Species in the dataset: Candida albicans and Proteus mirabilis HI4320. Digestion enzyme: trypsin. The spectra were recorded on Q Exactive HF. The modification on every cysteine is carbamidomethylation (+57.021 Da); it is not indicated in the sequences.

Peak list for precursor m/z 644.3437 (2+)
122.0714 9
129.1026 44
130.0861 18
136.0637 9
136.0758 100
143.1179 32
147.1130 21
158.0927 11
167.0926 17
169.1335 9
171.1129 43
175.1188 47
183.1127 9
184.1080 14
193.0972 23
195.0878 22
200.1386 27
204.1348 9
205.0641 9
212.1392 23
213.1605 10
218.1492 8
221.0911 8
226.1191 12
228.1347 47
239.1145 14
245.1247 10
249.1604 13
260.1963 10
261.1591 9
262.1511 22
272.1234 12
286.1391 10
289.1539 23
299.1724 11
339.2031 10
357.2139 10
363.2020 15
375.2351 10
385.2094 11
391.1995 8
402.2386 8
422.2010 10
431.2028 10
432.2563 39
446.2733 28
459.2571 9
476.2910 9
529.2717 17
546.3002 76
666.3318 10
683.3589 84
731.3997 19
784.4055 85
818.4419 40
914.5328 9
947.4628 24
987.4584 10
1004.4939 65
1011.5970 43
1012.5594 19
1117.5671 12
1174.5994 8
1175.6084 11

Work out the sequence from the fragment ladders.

Neutral mass 1286.673 Da (precursor m/z 644.3437, 2+).

Reading the y ions from the C-terminus, with water plus a proton (19.018) as the start:
y1 175.1188: +156.1010 = R
y2 262.1511: +87.0323 = S
y3 375.2351: +113.0840 = L/I
y4 432.2563: +57.0212 = G
y5 546.3002: +114.0439 = N
y6 683.3589: +137.0587 = H
y7 784.4055: +101.0466 = T
y8 947.4628: +163.0573 = Y
y9 1004.4939: +57.0311 = G
y10 1117.5671: +113.0732 = L/I
y11 1174.5994: +57.0323 = G
Step from the last y ion to MH+: 113.08 = L/I

The assignment is LGLGYTHNGLSR, and calculation gives its mass as 1286.673 Da. Caveat: nothing in these steps tells L from I.

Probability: 99%
Peak assignments: 175.1188 [y1], 262.1511 [y2], 375.2351 [y3], 432.2563 [y4], 546.3002 [y5], 683.3589 [y6], 784.4055 [y7], 947.4628 [y8], 1004.4939 [y9], 1117.5671 [y10], 1174.5994 [y11], 171.1129 [b2], 158.0927 [y1-NH3], 245.1247 [y2-NH3], 529.2717 [y5-NH3], 666.3318 [y6-NH3], 987.4584 [y9-NH3], 143.1179 [a2], 193.0972 [int(GY-CO)], 221.0911 [int(GY)], 228.1347 [int(GLG)], 239.1145 [int(TH)], 391.1995 [int(GLGY)], 136.0758 [imm(Y)], 1175.6084 [y11 M+1]